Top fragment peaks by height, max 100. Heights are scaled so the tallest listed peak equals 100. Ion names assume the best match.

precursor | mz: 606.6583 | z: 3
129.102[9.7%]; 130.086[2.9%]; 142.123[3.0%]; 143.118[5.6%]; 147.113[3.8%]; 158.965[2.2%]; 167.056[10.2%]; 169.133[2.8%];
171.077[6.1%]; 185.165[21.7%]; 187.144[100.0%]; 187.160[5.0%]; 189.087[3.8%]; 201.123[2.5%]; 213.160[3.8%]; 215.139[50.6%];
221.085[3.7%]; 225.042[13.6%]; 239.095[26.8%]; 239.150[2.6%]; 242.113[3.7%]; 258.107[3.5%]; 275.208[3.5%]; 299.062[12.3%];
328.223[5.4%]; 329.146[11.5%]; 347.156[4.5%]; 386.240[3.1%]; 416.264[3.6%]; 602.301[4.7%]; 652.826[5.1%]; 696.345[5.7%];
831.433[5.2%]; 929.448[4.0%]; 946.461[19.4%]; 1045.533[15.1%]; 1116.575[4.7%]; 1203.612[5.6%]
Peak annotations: 147.113 [y1 +K]; 275.208 [y2 +K]; 831.433 [y7]; 946.461 [y8 +D]; 1045.533 [y9 +V]; 1116.575 [y10 +A]; 1203.612 [y11 +S]; 602.301 [y11++]; 652.826 [y12++ +T]; 696.345 [y13++ +S]; 215.139 [b2 +TL]; 328.223 [b3 +L]; 129.102 [y1-H2O]; 130.086 [y1-NH3]; 386.240 [y3-NH3]; 187.144 [a2]; 171.077 [int. ST-H2O]; 185.165 [int. LV-CO]; 189.087 [int. ST]; 213.160 [int. LV]; 329.146 [int. VDN]; 347.156 [int. STSA]
Candidate sequences:
  TLLVSTSAVDNNEAQKK	near certain
PTMs: none
Elemental formula: C76H132N22O29
Theoretical neutral mass: 1816.9531 Da
Bond coverage: 11 of 16
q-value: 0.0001
Observed mass: 1816.953 Da
Stretches of unproven order: T1-L2, N11-Q15

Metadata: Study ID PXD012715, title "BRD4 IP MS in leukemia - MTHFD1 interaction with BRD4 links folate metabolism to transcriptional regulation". The specimen is from Homo sapiens. The digesting enzyme was trypsin. Fragmentation was carried out by HCD, with Q Exactive as the instrument.